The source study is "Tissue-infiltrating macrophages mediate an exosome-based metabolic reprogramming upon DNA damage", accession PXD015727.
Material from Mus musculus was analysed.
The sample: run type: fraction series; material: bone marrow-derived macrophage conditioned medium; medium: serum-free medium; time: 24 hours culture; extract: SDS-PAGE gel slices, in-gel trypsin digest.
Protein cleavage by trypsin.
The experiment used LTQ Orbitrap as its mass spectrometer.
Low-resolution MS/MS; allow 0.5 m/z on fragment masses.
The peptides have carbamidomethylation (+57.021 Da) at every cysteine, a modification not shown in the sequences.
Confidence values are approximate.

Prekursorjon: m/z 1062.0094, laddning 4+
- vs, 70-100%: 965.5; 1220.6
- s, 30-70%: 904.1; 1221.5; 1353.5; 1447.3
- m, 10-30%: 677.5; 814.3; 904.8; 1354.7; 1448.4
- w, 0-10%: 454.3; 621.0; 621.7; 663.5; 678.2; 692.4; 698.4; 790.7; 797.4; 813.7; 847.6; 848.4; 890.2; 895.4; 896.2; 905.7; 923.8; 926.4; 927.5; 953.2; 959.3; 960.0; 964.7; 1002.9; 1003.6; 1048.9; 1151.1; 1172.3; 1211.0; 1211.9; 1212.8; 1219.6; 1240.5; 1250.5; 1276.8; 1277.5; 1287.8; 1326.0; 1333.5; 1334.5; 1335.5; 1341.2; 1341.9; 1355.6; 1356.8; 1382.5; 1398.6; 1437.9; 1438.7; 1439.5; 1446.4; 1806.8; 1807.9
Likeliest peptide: CQDGSLWHQEAVTACAVTSLIKDLNINDHNGNPSAPPSK (tentative)
Precursor neutral mass: 4244.008 Da
Peak assignments:
677.5	y19+++
797.4	y8+
1219.6	b22-H2O++
1220.6	y12+
1221.5	y12+ isotope
1334.5	y13+
1335.5	y13+ isotope
1447.3	b26-H2O++ or y14+